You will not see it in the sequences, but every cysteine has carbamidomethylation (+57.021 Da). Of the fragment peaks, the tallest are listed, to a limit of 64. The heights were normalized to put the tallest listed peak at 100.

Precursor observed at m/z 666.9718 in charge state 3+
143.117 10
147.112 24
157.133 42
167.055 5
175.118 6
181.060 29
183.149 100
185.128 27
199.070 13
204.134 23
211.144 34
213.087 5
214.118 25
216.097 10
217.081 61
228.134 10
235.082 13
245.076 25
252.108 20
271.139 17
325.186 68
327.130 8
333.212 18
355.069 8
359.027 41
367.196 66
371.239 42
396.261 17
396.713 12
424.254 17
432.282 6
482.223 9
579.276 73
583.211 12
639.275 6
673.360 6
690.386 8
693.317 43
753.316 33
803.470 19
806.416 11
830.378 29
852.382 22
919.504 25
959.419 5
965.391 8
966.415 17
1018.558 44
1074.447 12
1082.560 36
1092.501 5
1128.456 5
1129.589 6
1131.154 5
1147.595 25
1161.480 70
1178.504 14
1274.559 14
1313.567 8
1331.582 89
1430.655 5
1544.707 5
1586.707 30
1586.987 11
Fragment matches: 147.112 is y1; 204.134 is y2; 367.196 is y3; 482.223 is y4; 579.276 is y5; 693.317 is y6; 830.378 is y7; 959.419 is y8; 1074.447 is y9; 1161.480 is y10; 1274.559 is y11; 1331.582 is y12; 1430.655 is y13; 1544.707 is y14; 245.076 is b2; 1313.567 is y12-H2O; 217.081 is a2; 271.139 is internal-NVG; 325.186 is internal-PIN; 327.130 is internal-NPD; 424.254 is internal-PINV
Candidate sequences:
1. DEPINVGLSDEHNPDYGK: 99%
Modifications: none
Theoretical neutral mass: 1997.8967 Da
Explained intensity: 44%
Precursor neutral mass: 1997.894 Da
Order not shown by the fragments: D1-E2, P3-I4

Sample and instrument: This sample is of Schistosoma mansoni origin. The digesting enzyme was trypsin. Run on Q Exactive HF.